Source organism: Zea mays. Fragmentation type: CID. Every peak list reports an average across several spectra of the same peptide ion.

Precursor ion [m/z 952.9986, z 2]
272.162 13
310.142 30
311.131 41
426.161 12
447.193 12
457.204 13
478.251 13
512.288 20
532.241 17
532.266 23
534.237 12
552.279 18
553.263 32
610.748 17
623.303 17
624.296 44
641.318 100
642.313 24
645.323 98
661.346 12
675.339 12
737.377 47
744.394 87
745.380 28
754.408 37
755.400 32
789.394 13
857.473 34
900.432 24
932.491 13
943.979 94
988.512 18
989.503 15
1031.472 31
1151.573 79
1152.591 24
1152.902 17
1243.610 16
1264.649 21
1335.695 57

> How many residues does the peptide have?
Number of residues: 17.

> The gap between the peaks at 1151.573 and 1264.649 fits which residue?
A gap of 113.076 fits leucine or isoleucine (L/I), residue mass 113.084.

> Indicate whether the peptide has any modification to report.
No, none to report.

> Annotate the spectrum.
y_5+ (532.241), y_6+ +L (645.323), y_7+ +V (744.394), y_8+ +I (857.473), y_9+ +M (988.512), y_10+ +Y (1151.573), y_11+ +I (1264.649), y_12+ +A (1335.695), b_6+ (641.318), b_3-NH3+ (311.131), b_6-H2O+ (623.303), b_6-NH3+ (624.296), b_7-NH3+ (737.377), b_8-NH3+ (900.432), b_9-NH3+ (1031.472), parent-H2O++ (943.979), b_6+ isotope (642.313), y_9+ isotope (989.503), y_10+ isotope (1152.591)

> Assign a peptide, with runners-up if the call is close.
- QQALEAIYMIVLQDGGR [0.99]

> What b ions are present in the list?
b6.

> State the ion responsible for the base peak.
The peak at m/z 641.318 comes from b_6+, that is, the first 6 residues (QQALEA), charge 1+.

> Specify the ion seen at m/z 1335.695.
The ion at m/z 1335.695 is y_12+, corresponding to the last 12 residues (AIYMIVLQDGGR), charge 1+.